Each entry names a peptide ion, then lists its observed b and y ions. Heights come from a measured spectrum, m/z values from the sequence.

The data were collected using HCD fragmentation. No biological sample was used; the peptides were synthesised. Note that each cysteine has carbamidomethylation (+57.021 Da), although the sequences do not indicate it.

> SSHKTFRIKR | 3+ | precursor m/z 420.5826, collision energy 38
175.071 61 b2
175.119 630 y1
286.703 15 y4++
303.214 50 y2
312.130 32 b3
360.237 63 y5++
410.761 449 y6++
416.298 100 y3
474.809 999 y7++
541.273 64 b5
543.338 230 y8++
586.854 55 y9++
820.515 17 y6

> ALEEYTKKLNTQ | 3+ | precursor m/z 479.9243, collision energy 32
147.076 999 y1
185.128 938 b2
248.124 144 y2
362.167 97 y3
498.280 371 y8++
562.801 210 y9++
603.346 373 y5
627.322 873 y10++
683.864 342 y11++
731.441 349 y6
832.489 456 y7
995.552 271 y8
1124.595 92 y9

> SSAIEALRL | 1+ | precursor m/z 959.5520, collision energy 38
175.071 111 b2
246.108 999 b3
288.203 308 y2
472.324 561 y4
488.235 436 b5
559.272 409 b6
828.457 393 b8

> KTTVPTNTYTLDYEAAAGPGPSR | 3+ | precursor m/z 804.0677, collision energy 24
175.119 19 y1
257.143 29 y5++
356.690 21 y8++
359.204 27 y3
430.266 300 b4
513.278 704 y5
538.262 18 y11++
554.288 21 b10++
570.299 999 y6
641.337 459 y7
668.343 137 b12++
712.374 316 y8
749.875 77 b13++
783.411 376 y9
814.396 184 b14++
843.457 25 b8
849.915 143 b15++
885.433 92 b16++
912.453 241 y10
920.952 87 b17++
949.463 86 b18++
1006.520 57 b9
1075.517 117 y11
1107.568 37 b10
1190.544 92 y12
1220.652 78 b11
1335.679 137 b12
1498.742 27 b13

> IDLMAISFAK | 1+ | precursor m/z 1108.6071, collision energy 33
147.113 214 y1
218.150 268 y2
229.118 284 b2
342.202 577 b3
365.218 289 y3
452.250 999 y4
544.280 780 b5
565.334 269 y5
636.372 188 y6
657.364 188 b6

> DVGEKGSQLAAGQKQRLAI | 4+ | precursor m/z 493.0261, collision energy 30
132.102 59 y1
203.139 12 y2
215.103 124 b2
364.742 24 y6++
457.283 56 y8++
472.324 13 y4
492.801 266 y9++
523.646 172 y15+++
528.320 149 y10++
566.660 23 y16+++
584.862 93 y11++
585.667 999 y17+++
600.383 73 y5
618.690 15 y18+++
648.891 13 y12++
692.407 26 y13++
720.918 242 y14++
728.478 53 y6
784.965 68 y15++
801.374 27 b8
856.536 10 y7
913.558 31 y8
984.595 35 y9
1055.632 17 y10

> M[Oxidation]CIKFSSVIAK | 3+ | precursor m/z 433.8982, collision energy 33
147.113 742 y1
166.121 36 y3++
215.655 36 y4++
218.150 999 y2
259.171 14 y5++
275.130 10 b4++
308.073 315 b2
331.234 713 y3
348.664 9 b5++
392.180 11 b6++
421.157 264 b3
430.302 255 y4
440.269 144 y8++
496.811 33 y9++
517.334 352 y5
576.826 89 y10++
604.366 398 y6
696.321 29 b5
751.435 287 y7
783.353 17 b6
870.385 41 b7
879.530 55 y8
969.453 34 b8

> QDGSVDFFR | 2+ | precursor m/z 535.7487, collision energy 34
175.119 306 y1
244.093 87 b2
301.114 18 b3
322.187 162 y2
388.146 7 b4
469.256 799 y3
584.283 999 y4
683.351 489 y5
770.383 161 y6
827.405 631 y7
942.432 237 y8